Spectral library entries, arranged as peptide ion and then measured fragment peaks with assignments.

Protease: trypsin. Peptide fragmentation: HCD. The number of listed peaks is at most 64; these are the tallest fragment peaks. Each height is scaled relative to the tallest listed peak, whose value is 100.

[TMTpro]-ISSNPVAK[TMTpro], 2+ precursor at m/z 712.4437
110.072 Th, 4
169.134 Th, 4 [internal PV-CO]
174.153 Th, 3
175.119 Th, 4
179.170 Th, 3
197.128 Th, 3 [internal PV]
230.170 Th, 41
232.177 Th, 8
233.180 Th, 14
248.194 Th, 3
304.230 Th, 3
305.214 Th, 43 [tag ion]
386.167 Th, 3 [internal SSNP]
388.288 Th, 10
390.304 Th, 39 [a1]
417.295 Th, 3
418.299 Th, 78 [b1]
451.320 Th, 65 [y1]
477.335 Th, 3 [a2]
487.320 Th, 3 [b2-H2O]
489.316 Th, 3
505.331 Th, 26 [b2]
522.357 Th, 70 [y2]
558.342 Th, 5
561.354 Th, 5
562.355 Th, 6
564.366 Th, 6 [a3]
574.352 Th, 7 [b3-H2O]
592.363 Th, 21 [b3]
621.426 Th, 8 [y3]
661.383 Th, 3
678.411 Th, 18 [a4]
680.874 Th, 6
688.395 Th, 10 [b4-H2O]
700.468 Th, 3 [y4-H2O]
703.436 Th, 5 [parent-H2O^2]
703.929 Th, 12 [parent-NH3^2]
705.404 Th, 3
706.406 Th, 92 [b4]
717.474 Th, 3
718.478 Th, 100 [y4]
803.458 Th, 16 [b5]
815.499 Th, 3 [y5-NH3]
832.521 Th, 13 [y5]
850.464 Th, 3
874.534 Th, 12 [a6]
885.500 Th, 3 [b6-NH3]
902.527 Th, 35 [b6]
919.554 Th, 10 [y6]
945.568 Th, 3 [a7]
973.564 Th, 23 [b7]
991.575 Th, 3
1006.586 Th, 29 [y7]
1119.671 Th, 7
1191.708 Th, 3
1194.714 Th, 8
1245.723 Th, 4
1246.728 Th, 4
1248.745 Th, 3
1249.733 Th, 5
1250.735 Th, 6
1262.742 Th, 16
1263.740 Th, 36
1266.752 Th, 40
Conf.: 0.99

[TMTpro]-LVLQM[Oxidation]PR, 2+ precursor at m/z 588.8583
101.070 Th, 3 [imm(Q)]
105.841 Th, 2
106.176 Th, 2
106.399 Th, 2
110.071 Th, 3
112.086 Th, 3 [imm(R-NH3)]
115.086 Th, 2
120.080 Th, 4
140.081 Th, 2
158.091 Th, 3 [y1-NH3]
175.118 Th, 10 [y1]
212.140 Th, 3
226.166 Th, 2
229.130 Th, 5
230.170 Th, 6
232.177 Th, 2
233.181 Th, 2
242.150 Th, 2
255.145 Th, 16 [y2-NH3]
270.156 Th, 11
272.172 Th, 11 [y2]
305.215 Th, 5 [tag ion]
323.224 Th, 2
338.182 Th, 6
355.209 Th, 3 [y3-CH4SO]
390.304 Th, 5 [a1]
418.299 Th, 13 [b1]
451.320 Th, 3
483.267 Th, 2 [y4-CH4SO]
489.372 Th, 4 [a2]
514.333 Th, 11
517.367 Th, 18 [b2]
521.342 Th, 2
548.343 Th, 3
556.859 Th, 100 [parent-CH4SO^2]
581.347 Th, 4
596.353 Th, 3 [y5-CH4SO]
630.451 Th, 14 [b3]
647.477 Th, 2
676.395 Th, 3
695.420 Th, 6 [y6-CH4SO]
730.515 Th, 4 [a4]
758.508 Th, 11 [b4]
808.503 Th, 2
841.549 Th, 3 [b5-CH4SO]
880.538 Th, 2
883.550 Th, 6
934.550 Th, 2
935.550 Th, 3
937.558 Th, 2
938.562 Th, 4
940.568 Th, 3
951.576 Th, 18
952.575 Th, 38
955.586 Th, 54
957.594 Th, 38
980.570 Th, 2
981.575 Th, 3
983.580 Th, 5
1015.606 Th, 6
1016.599 Th, 10
1018.617 Th, 4
1019.606 Th, 11
1022.606 Th, 3
Conf.: 0.99